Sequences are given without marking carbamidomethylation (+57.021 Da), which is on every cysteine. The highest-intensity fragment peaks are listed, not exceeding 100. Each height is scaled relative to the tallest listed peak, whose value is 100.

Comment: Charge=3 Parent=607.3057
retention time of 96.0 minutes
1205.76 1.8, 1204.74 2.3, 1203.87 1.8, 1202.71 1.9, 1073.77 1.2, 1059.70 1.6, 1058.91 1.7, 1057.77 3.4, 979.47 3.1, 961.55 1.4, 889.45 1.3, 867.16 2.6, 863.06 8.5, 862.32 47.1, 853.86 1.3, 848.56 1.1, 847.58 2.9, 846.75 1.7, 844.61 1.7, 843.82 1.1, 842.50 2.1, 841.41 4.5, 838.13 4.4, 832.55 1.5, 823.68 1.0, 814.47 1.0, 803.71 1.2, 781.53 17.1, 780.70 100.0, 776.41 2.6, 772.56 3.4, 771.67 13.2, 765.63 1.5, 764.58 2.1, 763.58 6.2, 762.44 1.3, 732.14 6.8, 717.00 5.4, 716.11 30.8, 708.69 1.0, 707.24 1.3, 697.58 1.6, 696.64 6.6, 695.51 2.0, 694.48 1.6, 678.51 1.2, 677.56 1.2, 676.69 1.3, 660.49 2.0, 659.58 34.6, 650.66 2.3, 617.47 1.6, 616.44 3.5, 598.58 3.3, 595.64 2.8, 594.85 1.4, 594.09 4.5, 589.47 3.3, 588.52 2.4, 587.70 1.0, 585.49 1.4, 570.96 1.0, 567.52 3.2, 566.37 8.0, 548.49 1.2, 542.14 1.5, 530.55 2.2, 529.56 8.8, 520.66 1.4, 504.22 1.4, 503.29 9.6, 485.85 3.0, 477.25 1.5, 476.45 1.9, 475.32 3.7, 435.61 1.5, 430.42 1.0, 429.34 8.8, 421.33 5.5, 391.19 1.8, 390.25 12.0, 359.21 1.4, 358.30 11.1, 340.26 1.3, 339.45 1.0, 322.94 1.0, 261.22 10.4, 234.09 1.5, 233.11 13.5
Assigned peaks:
| m/z | ion |
|---|---|
| 780.70 | y_13^2 or b_13^2 |
| 862.32 | y_14^2 |
| 659.58 | y_11^2 |
| 716.11 | y_12^2 |
| 233.11 | a_2 |
| 771.67 | b_13-H2O^2 or y_13-H2O^2 |
| 390.25 | b_3 |
| 358.30 | y_3 |
| 261.22 | y_2 or b_2 |
| 503.29 | b_4 |
| 429.34 | y_4 |
| 529.56 | y_9^2 |
| 566.37 | y_5 |
| 732.14 | b_12^2 |
| 696.64 | b_11^2 |
| 763.58 | b_6 |
| 421.33 | y_7^2 |
| 841.41 | y_7 |
| 475.32 | a_4 |
| 616.44 | b_5 |
| 567.52 | y_5 isotope |
| 979.47 | b_8 |
| 485.85 | y_8^2 |
| 1204.74 | y_10 |
| 842.50 | y_7 isotope |
| 764.58 | b_6 isotope |
| 391.19 | b_3 isotope |
| 1205.76 | y_10 isotope |
| 617.47 | b_5 isotope |
| 504.22 | b_4 isotope |
| 359.21 | y_3 isotope |
| 430.42 | y_4 isotope |
Sequence: PYEIIFSEFQHAPNK
Estimated confidence: 99%
Mods: none; Formula: C86H122N20O24; Calculated monoisotopic mass: 1818.8941 Da; Mass error: +0.7 ppm; Backbone bonds with an ion: 10 of 14; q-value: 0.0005; Taxon: Bacillus subtilis; Neutral mass: 1818.895 Da; Residues the ladder does not order: Y2-E3, F9-Q10, P13-K15

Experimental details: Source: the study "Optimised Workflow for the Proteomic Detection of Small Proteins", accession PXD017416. Source organism: Bacillus subtilis subsp. subtilis str. 168. Protein cleavage by trypsin. Ions fragmented via CID. Low-resolution MS/MS; allow 0.5 m/z on fragment masses.